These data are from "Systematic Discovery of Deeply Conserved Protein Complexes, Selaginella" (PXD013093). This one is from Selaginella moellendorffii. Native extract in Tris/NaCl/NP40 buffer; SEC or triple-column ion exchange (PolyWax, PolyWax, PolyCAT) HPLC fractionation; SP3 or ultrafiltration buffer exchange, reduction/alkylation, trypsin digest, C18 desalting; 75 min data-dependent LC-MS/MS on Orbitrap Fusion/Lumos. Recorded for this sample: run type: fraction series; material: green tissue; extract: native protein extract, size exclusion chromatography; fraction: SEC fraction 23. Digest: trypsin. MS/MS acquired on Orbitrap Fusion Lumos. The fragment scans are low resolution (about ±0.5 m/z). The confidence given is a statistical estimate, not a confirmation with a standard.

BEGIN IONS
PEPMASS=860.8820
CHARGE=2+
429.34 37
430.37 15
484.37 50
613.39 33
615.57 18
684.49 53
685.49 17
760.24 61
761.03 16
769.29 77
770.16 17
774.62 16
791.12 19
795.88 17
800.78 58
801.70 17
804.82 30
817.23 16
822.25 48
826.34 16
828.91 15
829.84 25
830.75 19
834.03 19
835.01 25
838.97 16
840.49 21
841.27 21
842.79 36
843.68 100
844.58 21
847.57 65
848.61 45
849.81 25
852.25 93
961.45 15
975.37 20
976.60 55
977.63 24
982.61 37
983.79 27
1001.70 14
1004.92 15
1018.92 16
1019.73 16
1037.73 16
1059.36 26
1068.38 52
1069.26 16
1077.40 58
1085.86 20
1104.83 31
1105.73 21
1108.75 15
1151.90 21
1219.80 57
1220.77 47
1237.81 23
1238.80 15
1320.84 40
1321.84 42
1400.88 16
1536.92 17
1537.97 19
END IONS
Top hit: IASETDQEYAEYSSK (confidence 99%)
Modified residues: none | Bonds covered: 10 of 14 | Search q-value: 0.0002 | Observed mass: 1719.749 Da
Interpreted peaks:
* 484.37 = y(4)
* 613.39 = y(5)
* 684.49 = y(6)
* 847.57 = y(7)
* 976.60 = y(8)
* 1104.83 = y(9)
* 1219.80 = y(10)
* 1320.84 = y(11)
* 1536.92 = y(13)
* 769.29 = y(13)++
* 1037.73 = b(9)
* 1108.75 = b(10)
* 1237.81 = b(11)
* 1400.88 = b(12)
* 852.25 = precursor-H2O++
* 685.49 = y(6) isotope
* 848.61 = y(7) isotope
* 977.63 = y(8) isotope
* 1105.73 = y(9) isotope
* 1220.77 = y(10) isotope
* 1238.80 = b(11) isotope
* 1537.97 = y(13) isotope